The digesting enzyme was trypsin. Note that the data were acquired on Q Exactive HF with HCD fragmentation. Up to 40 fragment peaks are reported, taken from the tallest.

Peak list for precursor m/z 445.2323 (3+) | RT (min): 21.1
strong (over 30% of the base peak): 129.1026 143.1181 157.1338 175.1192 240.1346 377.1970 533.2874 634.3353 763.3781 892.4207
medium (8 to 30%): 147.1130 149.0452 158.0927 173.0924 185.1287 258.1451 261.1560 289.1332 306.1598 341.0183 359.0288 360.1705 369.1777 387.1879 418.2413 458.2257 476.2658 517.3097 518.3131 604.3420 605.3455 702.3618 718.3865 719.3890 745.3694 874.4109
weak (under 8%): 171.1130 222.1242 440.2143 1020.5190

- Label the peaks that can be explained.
  143.1181 internal VA-CO, 157.1338 a2+, 158.0927 y1-NH3+, 171.1130 internal VA, 175.1192 y1+, 185.1287 b2+, 240.1346 internal EK-H2O, 258.1451 internal EK, 289.1332 y2-NH3+, 306.1598 y2+, 360.1705 y3-NH3+, 369.1777 internal EKE-H2O, 377.1970 y3+, 387.1879 internal EKE, 458.2257 internal AEKE, 476.2658 y4+, 533.2874 y5+, 634.3353 y6+, 745.3694 y7-H2O+, 763.3781 y7+, 874.4109 y8-H2O+, 892.4207 y8+, 1020.5190 y9+

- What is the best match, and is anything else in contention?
  LAEKEETGVAMR
Confidence: very strong
Other candidates: none

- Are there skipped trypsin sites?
  Yes, 1: after K4.

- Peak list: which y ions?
  y1, y2, y3, y4, y5, y6, y7, y8 and y9.